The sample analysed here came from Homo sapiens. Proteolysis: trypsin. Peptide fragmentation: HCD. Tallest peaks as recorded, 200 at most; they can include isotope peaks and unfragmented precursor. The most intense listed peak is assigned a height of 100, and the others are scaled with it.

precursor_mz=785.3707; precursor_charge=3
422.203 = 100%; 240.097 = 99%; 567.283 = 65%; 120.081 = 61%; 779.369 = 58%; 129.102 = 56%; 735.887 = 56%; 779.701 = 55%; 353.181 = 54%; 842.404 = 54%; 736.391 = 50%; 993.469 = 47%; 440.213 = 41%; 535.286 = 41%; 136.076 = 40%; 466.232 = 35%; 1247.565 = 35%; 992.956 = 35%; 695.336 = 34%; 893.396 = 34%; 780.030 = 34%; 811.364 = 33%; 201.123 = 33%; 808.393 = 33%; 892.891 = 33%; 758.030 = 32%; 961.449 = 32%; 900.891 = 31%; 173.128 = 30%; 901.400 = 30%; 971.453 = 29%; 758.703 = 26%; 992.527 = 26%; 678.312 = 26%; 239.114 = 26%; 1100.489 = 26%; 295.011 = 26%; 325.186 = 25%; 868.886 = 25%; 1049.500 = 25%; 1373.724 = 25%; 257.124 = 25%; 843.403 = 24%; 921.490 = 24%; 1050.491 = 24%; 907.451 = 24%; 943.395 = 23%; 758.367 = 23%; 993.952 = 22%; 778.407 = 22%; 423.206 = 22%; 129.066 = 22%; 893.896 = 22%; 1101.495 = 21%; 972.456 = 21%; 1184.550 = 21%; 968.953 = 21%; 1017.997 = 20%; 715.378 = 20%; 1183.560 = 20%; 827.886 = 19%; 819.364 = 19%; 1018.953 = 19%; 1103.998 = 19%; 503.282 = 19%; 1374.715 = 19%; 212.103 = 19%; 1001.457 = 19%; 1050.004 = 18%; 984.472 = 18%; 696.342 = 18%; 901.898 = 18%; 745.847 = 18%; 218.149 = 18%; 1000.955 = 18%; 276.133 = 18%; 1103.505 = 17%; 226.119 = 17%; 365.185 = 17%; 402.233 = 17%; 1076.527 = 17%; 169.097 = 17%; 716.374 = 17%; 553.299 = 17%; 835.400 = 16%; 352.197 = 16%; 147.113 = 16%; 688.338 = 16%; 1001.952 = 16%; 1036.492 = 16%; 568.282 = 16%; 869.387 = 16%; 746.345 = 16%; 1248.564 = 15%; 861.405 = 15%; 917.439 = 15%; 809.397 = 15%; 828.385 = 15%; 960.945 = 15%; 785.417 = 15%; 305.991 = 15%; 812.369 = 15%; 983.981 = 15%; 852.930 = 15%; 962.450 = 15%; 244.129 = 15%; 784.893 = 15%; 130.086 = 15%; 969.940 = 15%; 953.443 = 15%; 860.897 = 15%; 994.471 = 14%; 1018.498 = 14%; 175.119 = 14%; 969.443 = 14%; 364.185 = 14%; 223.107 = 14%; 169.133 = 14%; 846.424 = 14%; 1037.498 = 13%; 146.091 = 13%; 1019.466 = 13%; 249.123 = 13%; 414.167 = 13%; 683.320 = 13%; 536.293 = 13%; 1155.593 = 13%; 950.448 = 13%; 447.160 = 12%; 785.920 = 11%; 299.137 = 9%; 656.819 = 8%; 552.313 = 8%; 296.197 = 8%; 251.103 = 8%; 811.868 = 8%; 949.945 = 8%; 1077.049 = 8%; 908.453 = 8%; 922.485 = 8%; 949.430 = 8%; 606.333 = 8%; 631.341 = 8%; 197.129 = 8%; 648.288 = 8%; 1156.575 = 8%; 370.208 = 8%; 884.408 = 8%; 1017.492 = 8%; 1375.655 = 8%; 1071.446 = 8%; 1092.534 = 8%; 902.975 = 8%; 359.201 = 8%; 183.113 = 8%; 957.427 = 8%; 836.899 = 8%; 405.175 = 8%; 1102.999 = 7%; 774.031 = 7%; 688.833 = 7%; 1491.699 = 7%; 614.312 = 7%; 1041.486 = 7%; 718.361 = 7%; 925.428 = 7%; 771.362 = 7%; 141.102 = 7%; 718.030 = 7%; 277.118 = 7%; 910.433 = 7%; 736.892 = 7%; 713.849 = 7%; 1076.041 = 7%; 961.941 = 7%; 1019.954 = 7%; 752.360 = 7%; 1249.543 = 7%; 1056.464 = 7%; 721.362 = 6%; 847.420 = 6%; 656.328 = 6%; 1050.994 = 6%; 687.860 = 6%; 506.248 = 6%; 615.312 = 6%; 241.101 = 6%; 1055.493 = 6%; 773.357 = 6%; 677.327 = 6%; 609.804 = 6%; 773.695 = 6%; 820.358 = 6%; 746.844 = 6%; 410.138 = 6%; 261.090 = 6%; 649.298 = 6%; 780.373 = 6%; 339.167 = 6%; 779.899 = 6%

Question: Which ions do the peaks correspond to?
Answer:
y1	147.11
y2	218.15
y3	365.19
y4	466.23
y5	567.28
y6	695.34
y7	842.40
y8	971.45
y9	1100.49
y10	1247.57
y11	1375.66
y11(2+)	688.34
y12(2+)	745.85
y13(2+)	811.36
y14(2+)	892.89
y15(2+)	949.43
y16(2+)	992.96
y17(2+)	1049.50
b2	257.12
b3	370.21
y1-H2O	129.10
y1-NH3	130.09
y2-NH3	201.12
y4-CH4SO	402.23
y5-CH4SO	503.28
y6-CH4SO	631.34
y6-H2O	677.33
y6-NH3	678.31
y6-H2O(2+)	339.17
y7-CH4SO	778.41
y8-CH4SO	907.45
y8-H2O	953.44
y9-CH4SO	1036.49
y10-CH4SO	1183.56
y11-CH4SO(2+)	656.33
y12-CH4SO(2+)	713.85
y14-CH4SO(2+)	860.90
y15-CH4SO(2+)	917.44
y17-CH4SO(2+)	1017.49
b2-H2O	239.11
b2-NH3	240.10
b3-H2O	352.20
b3-NH3	353.18
b4-NH3	440.21
b5-H2O	552.31
b5-NH3	553.30
b6-H2O	715.38
b7-H2O	846.42
b8-H2O	961.45
b11-H2O(2+)	683.32
p-H2O(3+)	779.37
DK internal	244.13
FE-CO internal	249.12
FQ internal	276.13
FE internal	277.12
SLY internal	364.19
EFQ internal	405.18
YMD internal	410.14
immonium F	120.08
immonium Y	136.08
b2-NH3+i	241.10
y5+i	568.28
y11(2+)+i	688.83
y6+i	696.34
y12(2+)+i	746.35
y12(2+)+2i	746.84
p-H2O(3+)+i	779.70
p-H2O(3+)+2i	780.03
y13(2+)+i	811.87
y13(2+)+2i	812.37
y7+i	843.40
b7-H2O+i	847.42
y14-CH4SO(2+)+i	861.41
y14(2+)+i	893.40
y14(2+)+2i	893.90
y8-CH4SO+i	908.45
b8-H2O+i	962.45
y8+i	972.46
y9-CH4SO+i	1037.50
y17(2+)+i	1050.00
y9+i	1101.50
y10+i	1248.56

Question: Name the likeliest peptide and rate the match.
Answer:
- QQLSLYMDKFEEFQTTM(ox)AK - very high, 99%
Probable co-eluting peptide: SYYYAISDFAVGGR (2+, m/z 784.87): y1 175.12, b2 251.10, b3 414.17, y6 606.33, y7 721.36, y8 808.39